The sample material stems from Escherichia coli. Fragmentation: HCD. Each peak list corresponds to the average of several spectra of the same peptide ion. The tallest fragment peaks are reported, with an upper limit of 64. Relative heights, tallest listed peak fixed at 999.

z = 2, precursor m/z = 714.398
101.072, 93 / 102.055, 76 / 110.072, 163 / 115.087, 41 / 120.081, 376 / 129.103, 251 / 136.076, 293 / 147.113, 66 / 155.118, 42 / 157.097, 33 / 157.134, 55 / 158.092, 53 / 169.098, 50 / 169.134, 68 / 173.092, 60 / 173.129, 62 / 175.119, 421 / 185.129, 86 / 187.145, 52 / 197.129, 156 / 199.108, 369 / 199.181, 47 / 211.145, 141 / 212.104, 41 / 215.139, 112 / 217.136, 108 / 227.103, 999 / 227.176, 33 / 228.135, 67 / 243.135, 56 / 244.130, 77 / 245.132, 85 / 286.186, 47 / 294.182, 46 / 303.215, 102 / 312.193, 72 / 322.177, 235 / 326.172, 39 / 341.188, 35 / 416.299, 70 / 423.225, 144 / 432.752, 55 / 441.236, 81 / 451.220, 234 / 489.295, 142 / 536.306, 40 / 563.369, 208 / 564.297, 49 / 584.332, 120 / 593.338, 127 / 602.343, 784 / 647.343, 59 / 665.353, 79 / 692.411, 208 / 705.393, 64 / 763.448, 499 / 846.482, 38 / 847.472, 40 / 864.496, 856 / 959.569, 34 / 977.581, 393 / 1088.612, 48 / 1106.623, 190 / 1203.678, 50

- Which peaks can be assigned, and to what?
  175.119 = y1+ +R | 303.215 = y2+ +K | 416.299 = y3+ +I | 563.369 = y4+ +F | 692.411 = y5+ +E | 763.448 = y6+ +A | 864.496 = y7+ +T | 432.752 = y7++ | 977.581 = y8+ +L | 489.295 = y8++ | 1106.623 = y9+ +E | 1203.678 = y10+ +P | 602.343 = y10++ | 322.177 = b3+ +E(-18.01)LP | 451.220 = b4+ +E | 665.353 = b6+ +LT | 158.092 = y1-NH3+ | 286.186 = y2-NH3+ | 846.482 = y7-H2O+ | 847.472 = y7-NH3+ | 959.569 = y8-H2O+ | 1088.612 = y9-H2O+ | 593.338 = y10-H2O++ | 647.343 = b6-H2O+ | 197.129 = a2+ | 294.182 = a3+ | 423.225 = a4+ | 705.393 = precursor-H2O++ | 173.092 = int. TA | 187.145 = int. LT-CO | 199.108 = int. PE-CO | 211.145 = int. LP | 215.139 = int. LT | 227.103 = int. PE | 243.135 = int. EL | 441.236 = int. PELT | 102.055 = E immonium | 120.081 = F immonium

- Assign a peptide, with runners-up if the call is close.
  E(-18.01)LPELTAEFIKR [confident, 99%]

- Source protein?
  Trigger factor (tig, P0A850), residues 244 to 255.

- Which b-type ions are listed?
  b3, b4 and b6.

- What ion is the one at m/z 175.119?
  m/z 175.119: y1+, the last residue (R), charge 1+.

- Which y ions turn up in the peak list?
  y1, y2, y3, y4, y5, y6, y7, y8, y9 and y10.